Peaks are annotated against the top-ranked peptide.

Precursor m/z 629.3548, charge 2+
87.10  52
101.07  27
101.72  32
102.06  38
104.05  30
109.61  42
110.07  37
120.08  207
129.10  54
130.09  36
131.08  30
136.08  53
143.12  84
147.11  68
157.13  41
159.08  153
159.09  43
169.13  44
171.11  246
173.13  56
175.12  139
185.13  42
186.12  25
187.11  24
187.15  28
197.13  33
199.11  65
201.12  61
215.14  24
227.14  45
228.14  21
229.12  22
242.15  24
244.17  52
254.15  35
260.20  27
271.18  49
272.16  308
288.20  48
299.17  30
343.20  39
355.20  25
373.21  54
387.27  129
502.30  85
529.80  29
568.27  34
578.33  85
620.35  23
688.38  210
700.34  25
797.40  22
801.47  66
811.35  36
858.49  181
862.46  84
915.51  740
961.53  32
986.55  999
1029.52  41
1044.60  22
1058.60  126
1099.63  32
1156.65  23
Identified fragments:
ion	m/z
y9	986.55
y8	915.51
b3	272.16
internal-GI	171.11
y5	688.38
y7	858.49
b2	159.08
y1	175.12
y3	387.27
y4	502.30
internal-GI-CO	143.12
y6	801.47
a3	244.17
y2-NH3	271.18
y2	288.20
immonium W	159.09
internal-IA	185.13
internal-IA-CO	157.13
b4	343.20
b3-H2O	254.15
y10	1099.63
internal-GIAG	299.17
a2	131.08
internal-GIA	242.15
p-H2O^2	620.35
y11	1156.65
internal-GGL	228.14
Possible peptides:
1. TGIAGGLWDVLR | firm
Modifications: none
Chemical formula: C57H92N16O16
Calculated mass: 1256.6877 Da
Error: +5.8 ppm
Matched intensity: 69%
Bonds covered: 11 of 11
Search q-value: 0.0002
Protein's organism: Equus caballus

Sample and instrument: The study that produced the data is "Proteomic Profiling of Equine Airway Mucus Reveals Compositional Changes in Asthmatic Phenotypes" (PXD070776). Species: Equus caballus. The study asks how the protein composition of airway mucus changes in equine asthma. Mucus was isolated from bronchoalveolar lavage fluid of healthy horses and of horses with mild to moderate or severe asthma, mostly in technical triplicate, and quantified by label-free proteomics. Sample conditions: material: airway mucus from bronchoalveolar lavage fluid; extract: Alcian Blue precipitated mucus pellet, FASP tryptic digest. Peptides were produced with trypsin as the protease. Acquisition details: instrument Q Exactive HF, fragmentation HCD.